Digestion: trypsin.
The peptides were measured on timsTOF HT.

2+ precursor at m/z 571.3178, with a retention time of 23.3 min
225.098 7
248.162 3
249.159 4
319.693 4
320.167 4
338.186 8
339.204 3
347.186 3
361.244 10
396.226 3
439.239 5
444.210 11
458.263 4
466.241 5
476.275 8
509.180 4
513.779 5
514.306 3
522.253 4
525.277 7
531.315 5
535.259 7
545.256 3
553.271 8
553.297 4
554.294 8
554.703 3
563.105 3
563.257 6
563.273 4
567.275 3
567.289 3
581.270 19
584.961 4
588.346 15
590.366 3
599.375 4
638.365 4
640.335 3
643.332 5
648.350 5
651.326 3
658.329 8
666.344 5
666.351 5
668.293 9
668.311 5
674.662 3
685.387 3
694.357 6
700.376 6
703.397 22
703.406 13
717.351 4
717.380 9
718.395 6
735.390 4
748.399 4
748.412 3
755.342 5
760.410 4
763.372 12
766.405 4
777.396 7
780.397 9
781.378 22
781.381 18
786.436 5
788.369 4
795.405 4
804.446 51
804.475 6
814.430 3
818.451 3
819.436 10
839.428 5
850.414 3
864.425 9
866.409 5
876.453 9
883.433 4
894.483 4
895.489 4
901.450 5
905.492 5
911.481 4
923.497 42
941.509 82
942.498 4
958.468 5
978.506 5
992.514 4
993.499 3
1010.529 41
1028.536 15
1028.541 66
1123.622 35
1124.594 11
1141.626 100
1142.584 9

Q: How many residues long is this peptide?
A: Its length is 10 residues.

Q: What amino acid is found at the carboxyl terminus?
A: Lysine (K)

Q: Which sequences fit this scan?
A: ISHTNIDLTK 99%

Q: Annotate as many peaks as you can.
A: 1141.626 = parent | 941.509 = y8 | 804.446 = y7 | 923.497 = y8-H2O | 1010.529 = y9-H2O | 703.397 = y6 | 781.381 = b7 | 1028.536 = y9 | 763.372 = b7-H2O | 444.210 = TNID internal | 361.244 = y3 | 876.453 = b8-H2O | 338.186 = b3 | 553.271 = b5 | 476.275 = y4 | 535.259 = b5-H2O | 525.277 = a5 | 648.350 = b6-H2O | 666.351 = b6 | 466.241 = HTNI internal | 786.436 = y7-H2O | 978.506 = b9-NH3 | 895.489 = b8 isotope | 638.365 = a6 | 458.263 = y4-H2O | 894.483 = b8 | 320.167 = b3-H2O | 248.162 = y2 | 685.387 = y6-H2O